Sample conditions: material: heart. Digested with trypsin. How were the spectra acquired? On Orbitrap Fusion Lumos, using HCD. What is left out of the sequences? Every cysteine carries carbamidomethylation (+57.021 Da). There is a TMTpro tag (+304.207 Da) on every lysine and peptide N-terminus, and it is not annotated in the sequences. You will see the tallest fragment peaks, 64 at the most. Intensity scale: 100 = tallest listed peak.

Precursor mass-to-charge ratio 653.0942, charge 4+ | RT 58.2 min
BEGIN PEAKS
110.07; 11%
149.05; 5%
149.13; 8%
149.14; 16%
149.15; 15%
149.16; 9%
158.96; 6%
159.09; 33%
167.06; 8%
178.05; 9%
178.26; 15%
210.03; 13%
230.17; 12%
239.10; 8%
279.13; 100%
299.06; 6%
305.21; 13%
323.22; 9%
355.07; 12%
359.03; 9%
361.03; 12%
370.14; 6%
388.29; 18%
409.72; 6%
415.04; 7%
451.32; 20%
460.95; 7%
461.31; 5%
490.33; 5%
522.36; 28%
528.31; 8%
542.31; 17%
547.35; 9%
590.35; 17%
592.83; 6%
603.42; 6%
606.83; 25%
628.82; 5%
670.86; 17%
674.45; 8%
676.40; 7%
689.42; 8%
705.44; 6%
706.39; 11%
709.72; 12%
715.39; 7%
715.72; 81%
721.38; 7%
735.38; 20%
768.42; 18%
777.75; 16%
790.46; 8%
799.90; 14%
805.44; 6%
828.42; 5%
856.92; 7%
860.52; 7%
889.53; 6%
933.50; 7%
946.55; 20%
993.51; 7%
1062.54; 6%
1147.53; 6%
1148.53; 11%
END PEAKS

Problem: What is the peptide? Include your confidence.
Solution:
1) GVEVTVGHEQEEGGKWPY - 99%

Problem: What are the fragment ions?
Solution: 279.13 = y2+, 715.72 = b15+++, 159.09 = immonium W, 606.83 = b9++, 735.38 = b11++, 946.55 = b7+, 670.86 = b10++, 590.35 = b3+, 542.31 = b8++, 777.75 = b16+++, 799.90 = b12++, 305.21 = intact tag, 110.07 = immonium H, 547.35 = internal GGK, 790.46 = b5+, 689.42 = b4+, 676.40 = internal EGGK, 856.92 = b14++, 889.53 = b6+, 490.33 = internal GK, 828.42 = b13++, 461.31 = b2+

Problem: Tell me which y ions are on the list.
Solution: y2.